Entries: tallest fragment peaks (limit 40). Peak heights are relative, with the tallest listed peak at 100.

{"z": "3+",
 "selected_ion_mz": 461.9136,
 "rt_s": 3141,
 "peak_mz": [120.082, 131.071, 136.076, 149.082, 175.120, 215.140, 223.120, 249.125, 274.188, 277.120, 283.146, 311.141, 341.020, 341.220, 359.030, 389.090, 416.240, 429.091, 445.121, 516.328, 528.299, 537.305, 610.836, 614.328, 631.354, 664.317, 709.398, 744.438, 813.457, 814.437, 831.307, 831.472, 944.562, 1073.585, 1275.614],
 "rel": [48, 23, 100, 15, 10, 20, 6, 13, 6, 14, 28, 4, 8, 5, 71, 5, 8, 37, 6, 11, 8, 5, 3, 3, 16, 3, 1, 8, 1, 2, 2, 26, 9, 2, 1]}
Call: YFELSLDNKVR (0.99)
Modified residues: none
Chemical formula: C63H98N16O19
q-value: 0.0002
From protein: Inner membrane complex sub-compartment protein 3 (PF3D7_1460600, Q8IKM6)
Neutral mass: 1382.719 Da
Peak assignments: {"immonium F": 120.08, "immonium Y": 136.08, "y1": 175.12, "int(FE-CO)": 249.13, "y2": 274.19, "int(FE)": 277.12, "a2": 283.15, "b2": 311.14, "y7^2+": 416.24, "y4": 516.33, "y9-H2O^2+": 528.30, "y9^2+": 537.31, "y10^2+": 610.84, "y5-NH3": 614.33, "y5": 631.35, "y6": 744.44, "y7-H2O": 813.46, "y7-NH3": 814.44, "y7": 831.47, "y8": 944.56}

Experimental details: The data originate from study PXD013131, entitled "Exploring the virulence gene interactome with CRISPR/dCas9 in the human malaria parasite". Sample from Plasmodium falciparum 3D7. The sample: strain: 3D7. The proteins underwent trypsin digestion. Measured on Q Exactive HF-X (HCD).